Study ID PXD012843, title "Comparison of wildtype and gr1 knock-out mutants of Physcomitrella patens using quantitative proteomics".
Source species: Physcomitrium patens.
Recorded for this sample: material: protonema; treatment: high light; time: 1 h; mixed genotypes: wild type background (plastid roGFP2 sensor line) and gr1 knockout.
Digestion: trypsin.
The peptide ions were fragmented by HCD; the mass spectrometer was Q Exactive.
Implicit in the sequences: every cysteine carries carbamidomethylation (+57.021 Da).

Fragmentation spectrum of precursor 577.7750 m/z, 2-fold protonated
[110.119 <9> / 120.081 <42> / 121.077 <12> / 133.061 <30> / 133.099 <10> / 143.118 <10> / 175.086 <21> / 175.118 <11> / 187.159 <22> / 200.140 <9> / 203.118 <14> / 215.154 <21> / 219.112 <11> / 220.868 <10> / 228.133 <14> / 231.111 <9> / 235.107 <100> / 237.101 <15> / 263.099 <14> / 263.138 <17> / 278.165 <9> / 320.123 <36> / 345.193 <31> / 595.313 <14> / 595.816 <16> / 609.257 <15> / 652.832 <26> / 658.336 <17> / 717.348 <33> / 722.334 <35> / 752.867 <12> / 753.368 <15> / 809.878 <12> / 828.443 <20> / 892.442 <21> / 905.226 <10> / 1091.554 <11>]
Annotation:
m/z 609.26: y5
m/z 722.33: y6
m/z 892.44: y8
m/z 263.10: b2
m/z 320.12: b3
m/z 200.14: y2-H2O
m/z 658.34: y6-CH4SO
m/z 828.44: y8-CH4SO
m/z 235.11: a2
m/z 120.08: imm. F
Rank 1: DFGIIM(ox)DEAK
Confidence: strong
Next best: none
Modifications: oxidation on M6; Elemental formula: C50H79N11O18S; Calculated monoisotopic mass: 1153.5325 Da; Error: +2.5 ppm; Share of listed intensity explained: 42%; Backbone bonds with an ion: 4 of 9; Organism: Physcomitrium patens; Order not shown by the fragments: D1-F2, M6-K10